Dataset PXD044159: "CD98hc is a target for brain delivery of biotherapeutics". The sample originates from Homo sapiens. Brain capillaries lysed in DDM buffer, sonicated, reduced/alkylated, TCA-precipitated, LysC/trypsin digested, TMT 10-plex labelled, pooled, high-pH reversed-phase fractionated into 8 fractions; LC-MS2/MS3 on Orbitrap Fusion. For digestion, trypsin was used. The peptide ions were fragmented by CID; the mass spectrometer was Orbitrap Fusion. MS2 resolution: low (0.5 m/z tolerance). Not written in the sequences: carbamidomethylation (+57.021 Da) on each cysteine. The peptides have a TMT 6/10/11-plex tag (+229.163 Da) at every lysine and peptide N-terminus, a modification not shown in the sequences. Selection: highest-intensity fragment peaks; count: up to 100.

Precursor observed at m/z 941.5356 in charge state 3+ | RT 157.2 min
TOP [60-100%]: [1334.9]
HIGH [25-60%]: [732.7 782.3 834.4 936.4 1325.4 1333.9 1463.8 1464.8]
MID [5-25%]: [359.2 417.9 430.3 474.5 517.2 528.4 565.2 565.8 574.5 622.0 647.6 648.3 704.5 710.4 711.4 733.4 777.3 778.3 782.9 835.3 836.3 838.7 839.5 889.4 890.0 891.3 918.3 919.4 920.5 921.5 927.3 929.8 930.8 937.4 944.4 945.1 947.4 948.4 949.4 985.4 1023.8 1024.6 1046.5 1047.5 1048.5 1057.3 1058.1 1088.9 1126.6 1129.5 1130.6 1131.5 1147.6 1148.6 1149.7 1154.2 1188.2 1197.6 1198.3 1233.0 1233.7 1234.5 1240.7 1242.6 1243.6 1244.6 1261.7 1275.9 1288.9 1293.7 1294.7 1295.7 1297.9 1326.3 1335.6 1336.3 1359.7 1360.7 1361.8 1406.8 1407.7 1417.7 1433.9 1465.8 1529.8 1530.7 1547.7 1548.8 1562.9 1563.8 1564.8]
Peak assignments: y6 = 710.4, y8 +PE = 936.4, y9 +K = 1293.7, y9²⁺ = 647.6, y10 +L = 1406.8, y11 +G = 1463.8, y11²⁺ = 732.7, y12 +V = 1562.9, y12²⁺ = 782.3, y13²⁺ +I = 838.7, y17²⁺ = 1023.8, y21²⁺ = 1233.0, b1 +E = 359.2, b2 +A = 430.3, b3 +S = 517.2, b4 +M = 648.3, b5 +E = 777.3, b6 +G = 834.4, b7 +I = 947.4, b8 +V = 1046.5, b9 +T = 1147.6, b11 +IV = 1359.7, b13 +GL = 1529.8, b14²⁺ +K = 944.4, b16²⁺ +PE = 1057.3, y20-H2O²⁺ = 1188.2, b9-H2O = 1129.5, b10-H2O = 1242.6, y8-NH3 or a7 = 919.4, b5 M+1 = 778.3, b6 M+1 = 835.3, y8 M+1 = 937.4, b8 M+1 = 1047.5, b13 M+1 = 1530.7
What it could be:
- EASMEGIVTIVGLKPETTYAVR	0.90
PTMs: only the fixed ones | Elemental formula: C120[13C]8H214N28[15N]2O38S | Precursor error: +6.5 ppm | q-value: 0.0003 | Source protein: Neural cell adhesion molecule 1 (NCAM1, P13591) | Species: Homo sapiens | Observed mass: 2821.585 Da